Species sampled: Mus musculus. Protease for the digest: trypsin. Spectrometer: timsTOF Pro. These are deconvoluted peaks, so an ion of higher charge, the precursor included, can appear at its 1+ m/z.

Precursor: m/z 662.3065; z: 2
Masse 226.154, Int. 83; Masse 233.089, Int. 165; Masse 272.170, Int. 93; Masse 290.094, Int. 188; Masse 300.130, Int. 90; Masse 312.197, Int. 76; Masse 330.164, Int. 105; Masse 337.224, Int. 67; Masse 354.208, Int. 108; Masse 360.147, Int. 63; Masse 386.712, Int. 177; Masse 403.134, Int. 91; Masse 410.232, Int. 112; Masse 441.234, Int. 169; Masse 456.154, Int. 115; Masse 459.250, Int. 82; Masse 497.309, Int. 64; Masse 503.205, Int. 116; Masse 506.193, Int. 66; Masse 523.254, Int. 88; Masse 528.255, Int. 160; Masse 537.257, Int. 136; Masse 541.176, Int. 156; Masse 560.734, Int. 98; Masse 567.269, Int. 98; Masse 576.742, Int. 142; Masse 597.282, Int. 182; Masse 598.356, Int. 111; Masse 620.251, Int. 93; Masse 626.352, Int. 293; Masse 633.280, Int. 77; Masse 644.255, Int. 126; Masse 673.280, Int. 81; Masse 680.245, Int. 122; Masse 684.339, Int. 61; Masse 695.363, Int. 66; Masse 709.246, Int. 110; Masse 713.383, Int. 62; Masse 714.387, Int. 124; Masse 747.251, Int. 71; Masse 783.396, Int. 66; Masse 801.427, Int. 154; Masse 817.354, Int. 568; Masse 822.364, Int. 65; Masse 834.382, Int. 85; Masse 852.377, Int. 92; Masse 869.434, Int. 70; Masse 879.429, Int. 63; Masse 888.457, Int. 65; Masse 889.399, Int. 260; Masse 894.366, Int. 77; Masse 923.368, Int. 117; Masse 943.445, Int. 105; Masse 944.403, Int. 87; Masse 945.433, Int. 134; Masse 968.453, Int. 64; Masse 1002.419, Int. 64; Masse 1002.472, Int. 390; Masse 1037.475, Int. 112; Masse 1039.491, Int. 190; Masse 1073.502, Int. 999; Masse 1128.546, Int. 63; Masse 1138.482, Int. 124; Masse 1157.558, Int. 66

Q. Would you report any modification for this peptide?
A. No, none to report.

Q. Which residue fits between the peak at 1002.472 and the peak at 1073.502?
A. The residue mass of alanine (A) is 71.037, which matches the gap of 71.030.

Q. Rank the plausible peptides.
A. {"GKPTLESSSDAMT": "99%"}

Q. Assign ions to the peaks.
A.
| m/z | ion |
|---|---|
| 1138.482 | y11 |
| 497.309 | b5 |
| 626.352 | b6 +E |
| 713.383 | b7 +S |
| 1002.472 | b10 +SSD |
| 1073.502 | b11 +A |
| 537.257 | b11++ |
| 506.193 | y5-H2O |
| 680.245 | y7-H2O |
| 695.363 | b7-H2O |
| 783.396 | b8-NH3 |
| 869.434 | b9-H2O |
| 528.255 | b11-H2O++ |
| 598.356 | a6 |
| 330.164 | int LES |
| 441.234 | int PTLE |

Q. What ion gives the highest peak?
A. m/z 1073.502 is labelled b11, which refers to the first 11 residues (GKPTLESSSDA), charge 1+.